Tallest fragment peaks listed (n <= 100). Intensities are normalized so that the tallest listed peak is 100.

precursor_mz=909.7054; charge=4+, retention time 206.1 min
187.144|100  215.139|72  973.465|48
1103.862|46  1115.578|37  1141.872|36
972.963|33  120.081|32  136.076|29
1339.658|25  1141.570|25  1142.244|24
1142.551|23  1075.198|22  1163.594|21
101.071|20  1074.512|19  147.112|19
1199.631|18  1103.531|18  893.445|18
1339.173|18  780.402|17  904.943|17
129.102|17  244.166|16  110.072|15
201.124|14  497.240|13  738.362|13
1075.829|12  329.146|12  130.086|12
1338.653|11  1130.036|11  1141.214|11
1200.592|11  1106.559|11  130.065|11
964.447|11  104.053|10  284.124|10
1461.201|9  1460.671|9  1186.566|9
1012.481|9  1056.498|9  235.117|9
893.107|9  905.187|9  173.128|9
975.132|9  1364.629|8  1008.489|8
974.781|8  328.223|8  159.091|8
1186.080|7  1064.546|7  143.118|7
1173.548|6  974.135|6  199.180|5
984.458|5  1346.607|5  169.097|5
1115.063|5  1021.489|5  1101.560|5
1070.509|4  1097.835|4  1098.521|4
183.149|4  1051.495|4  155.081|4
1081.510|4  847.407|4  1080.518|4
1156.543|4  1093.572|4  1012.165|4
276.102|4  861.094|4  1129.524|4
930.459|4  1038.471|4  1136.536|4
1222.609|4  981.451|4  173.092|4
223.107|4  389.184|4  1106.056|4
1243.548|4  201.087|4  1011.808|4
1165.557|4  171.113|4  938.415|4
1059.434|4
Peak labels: 104.053 = imm M, 110.072 = imm H, 129.102 = y1-H2O, 130.086 = y1-NH3, 136.076 = imm Y, 147.112 = y1, 159.091 = imm W, 187.144 = a2, 215.139 = b2, 244.166 = y2, 276.102 = int SGM, 328.223 = b3, 389.184 = int ISGM, 738.362 = y6, 905.187 = prec-H2O⁴⁺, 964.447 = y16-NH3²⁺, 972.963 = y16²⁺, 973.465 = y16²⁺ iso1, 974.135 = y25³⁺, 1011.808 = y26³⁺, 1021.489 = y17-H2O²⁺, 1074.512 = y28³⁺, 1103.531 = y29³⁺, 1103.862 = y29³⁺ iso1, 1129.524 = y19²⁺, 1141.214 = y30³⁺, 1186.080 = y20²⁺, 1338.653 = y23²⁺, 1339.658 = b24-H2O²⁺, 1460.671 = y25²⁺
Suggested sequence: TLISGMIDEPHAIVVDPLRGTMYWSDWGNHPK
Assignment confidence: 0.90
Alternatives: none close
Mods: none
Molecular formula: C164H247N43O47S2
Mass error: +6.2 ppm
Bond coverage: 12 of 31
Protein's organism: Homo sapiens
Order not shown by the fragments: T1-L2, G5-M6, D8-E9, P10-A12, V14-D16, P17-D26, W27-H30

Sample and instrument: The sample was taken from Homo sapiens. Experimental condition: method: Q Exactive, LC-MS/MS. The protease used was trypsin. The method of fragmentation was HCD.